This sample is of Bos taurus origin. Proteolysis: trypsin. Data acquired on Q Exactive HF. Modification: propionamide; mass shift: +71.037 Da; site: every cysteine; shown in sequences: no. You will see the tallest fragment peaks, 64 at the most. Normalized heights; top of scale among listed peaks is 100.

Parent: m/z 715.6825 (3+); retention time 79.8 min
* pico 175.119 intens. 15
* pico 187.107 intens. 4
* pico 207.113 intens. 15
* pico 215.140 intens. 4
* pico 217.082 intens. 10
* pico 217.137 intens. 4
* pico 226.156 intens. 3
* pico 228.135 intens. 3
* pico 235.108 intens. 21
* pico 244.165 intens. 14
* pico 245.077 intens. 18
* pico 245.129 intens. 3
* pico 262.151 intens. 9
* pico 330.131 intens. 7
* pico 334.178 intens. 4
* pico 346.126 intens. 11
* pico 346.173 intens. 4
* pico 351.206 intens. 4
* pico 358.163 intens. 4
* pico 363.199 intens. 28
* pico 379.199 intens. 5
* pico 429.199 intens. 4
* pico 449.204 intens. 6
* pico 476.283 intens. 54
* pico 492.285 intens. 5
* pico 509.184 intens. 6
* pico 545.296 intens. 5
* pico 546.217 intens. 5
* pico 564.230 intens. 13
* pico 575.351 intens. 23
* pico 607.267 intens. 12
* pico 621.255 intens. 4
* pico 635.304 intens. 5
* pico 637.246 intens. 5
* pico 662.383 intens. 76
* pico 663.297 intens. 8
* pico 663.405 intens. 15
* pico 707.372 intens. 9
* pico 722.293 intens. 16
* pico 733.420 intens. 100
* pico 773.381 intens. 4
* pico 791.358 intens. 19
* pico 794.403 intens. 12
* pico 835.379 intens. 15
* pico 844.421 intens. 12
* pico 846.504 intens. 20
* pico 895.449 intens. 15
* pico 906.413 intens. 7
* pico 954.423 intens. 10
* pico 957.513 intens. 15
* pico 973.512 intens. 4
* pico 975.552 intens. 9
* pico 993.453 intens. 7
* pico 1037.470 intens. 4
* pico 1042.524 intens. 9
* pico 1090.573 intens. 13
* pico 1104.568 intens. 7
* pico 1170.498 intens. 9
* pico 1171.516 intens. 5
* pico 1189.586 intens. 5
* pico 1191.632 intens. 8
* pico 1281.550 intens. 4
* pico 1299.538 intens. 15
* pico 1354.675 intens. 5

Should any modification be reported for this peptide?
No, there is none to report.

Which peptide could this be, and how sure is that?
YAVDDVQYTDEIASVLTSR - near certain, 99%

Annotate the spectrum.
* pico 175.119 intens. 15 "y1"
* pico 187.107 intens. 4 "int. SV"
* pico 207.113 intens. 15 "a2"
* pico 215.140 intens. 4 "int. LT"
* pico 217.082 intens. 10 "int. TD"
* pico 217.137 intens. 4 "none"
* pico 226.156 intens. 3 "none"
* pico 228.135 intens. 3 "int. VQ"
* pico 235.108 intens. 21 "b2"
* pico 244.165 intens. 14 "none"
* pico 245.077 intens. 18 "int. DE"
* pico 245.129 intens. 3 "none"
* pico 262.151 intens. 9 "y2"
* pico 330.131 intens. 7 "int. VDD"
* pico 334.178 intens. 4 "b3"
* pico 346.126 intens. 11 "int. TDE"
* pico 346.173 intens. 4 "y3-NH3"
* pico 351.206 intens. 4 "none"
* pico 358.163 intens. 4 "int. DEI"
* pico 363.199 intens. 28 "y3"
* pico 379.199 intens. 5 "none"
* pico 429.199 intens. 4 "int. VDDV"
* pico 449.204 intens. 6 "b4"
* pico 476.283 intens. 54 "y4"
* pico 492.285 intens. 5 "none"
* pico 509.184 intens. 6 "int. YTDE"
* pico 545.296 intens. 5 "none"
* pico 546.217 intens. 5 "b5-H2O"
* pico 564.230 intens. 13 "b5"
* pico 575.351 intens. 23 "y5"
* pico 607.267 intens. 12 "none"
* pico 621.255 intens. 4 "none"
* pico 635.304 intens. 5 "a6"
* pico 637.246 intens. 5 "none"
* pico 662.383 intens. 76 "y6"
* pico 663.297 intens. 8 "b6"
* pico 663.405 intens. 15 "none"
* pico 707.372 intens. 9 "none"
* pico 722.293 intens. 16 "none"
* pico 733.420 intens. 100 "y7"
* pico 773.381 intens. 4 "none"
* pico 791.358 intens. 19 "b7"
* pico 794.403 intens. 12 "none"
* pico 835.379 intens. 15 "none"
* pico 844.421 intens. 12 "none"
* pico 846.504 intens. 20 "y8"
* pico 895.449 intens. 15 "none"
* pico 906.413 intens. 7 "none"
* pico 954.423 intens. 10 "b8"
* pico 957.513 intens. 15 "none"
* pico 973.512 intens. 4 "none"
* pico 975.552 intens. 9 "y9"
* pico 993.453 intens. 7 "none"
* pico 1037.470 intens. 4 "none"
* pico 1042.524 intens. 9 "none"
* pico 1090.573 intens. 13 "y10"
* pico 1104.568 intens. 7 "none"
* pico 1170.498 intens. 9 "b10"
* pico 1171.516 intens. 5 "none"
* pico 1189.586 intens. 5 "none"
* pico 1191.632 intens. 8 "y11"
* pico 1281.550 intens. 4 "none"
* pico 1299.538 intens. 15 "b11"
* pico 1354.675 intens. 5 "y12"

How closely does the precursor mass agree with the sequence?
Expected m/z 715.6831; deviation -0.8 ppm.

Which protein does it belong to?
Xaa-Pro dipeptidase (PEPD, A0AAA9U062), residues 121 to 139.

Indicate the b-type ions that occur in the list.
b2, b3, b4, b5, b6, b7, b8, b10 and b11.